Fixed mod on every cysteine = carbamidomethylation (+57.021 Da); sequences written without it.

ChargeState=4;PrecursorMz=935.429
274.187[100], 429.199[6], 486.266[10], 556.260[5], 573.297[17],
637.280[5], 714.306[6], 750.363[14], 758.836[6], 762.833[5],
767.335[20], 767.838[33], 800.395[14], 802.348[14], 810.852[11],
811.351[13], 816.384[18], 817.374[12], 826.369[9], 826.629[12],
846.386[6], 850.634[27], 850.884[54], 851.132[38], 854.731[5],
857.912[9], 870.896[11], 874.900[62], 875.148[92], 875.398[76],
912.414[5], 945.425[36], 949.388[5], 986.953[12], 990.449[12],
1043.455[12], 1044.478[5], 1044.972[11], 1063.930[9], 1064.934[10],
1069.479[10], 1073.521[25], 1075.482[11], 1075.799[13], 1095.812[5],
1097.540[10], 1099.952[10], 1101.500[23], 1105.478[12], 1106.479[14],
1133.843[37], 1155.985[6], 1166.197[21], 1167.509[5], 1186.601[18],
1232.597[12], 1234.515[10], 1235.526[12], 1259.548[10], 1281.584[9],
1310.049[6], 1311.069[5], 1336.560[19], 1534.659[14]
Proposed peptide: ELPPPSEEIKTGEDEDEEDNDALLKENESPDVR
Match probability: 99%
Modifications: none
Intensity explained: 58%
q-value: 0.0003
From protein: THO complex subunit 1 (Thoc1, Q8R3N6)
Protein's organism: Mus musculus
Assignments:
y2: 274.187
y4: 486.266
int PSEEI: 556.260
y5: 573.297
int PPPSEE: 637.280
b7: 750.363
y14++: 800.395
y7: 816.384
b15-H2O++: 817.374
y30++++: 850.634
y30++++ iso1: 850.884
y30++++ iso2: 851.132
y15++: 857.912
b16-H2O++: 874.900
b16-NH3++: 875.398
y8: 945.425
y17++: 986.953
y18++: 1044.478
y18++ iso1: 1044.972
y9: 1073.521
y29+++: 1101.500
y30+++: 1133.843
y31+++: 1166.197
y10: 1186.601
y22++: 1259.548
y23++: 1310.049

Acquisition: Material from Mus musculus was analysed. Experimental condition: strain: Pkd1 flox/flox; Pax8rtTA; TetOCre; material: primary kidney cell culture; extract: anti-Anks3 immunoprecipitate, 75 kDa gel band. The protease used was trypsin. What were the spectra measured on? Q Exactive Plus.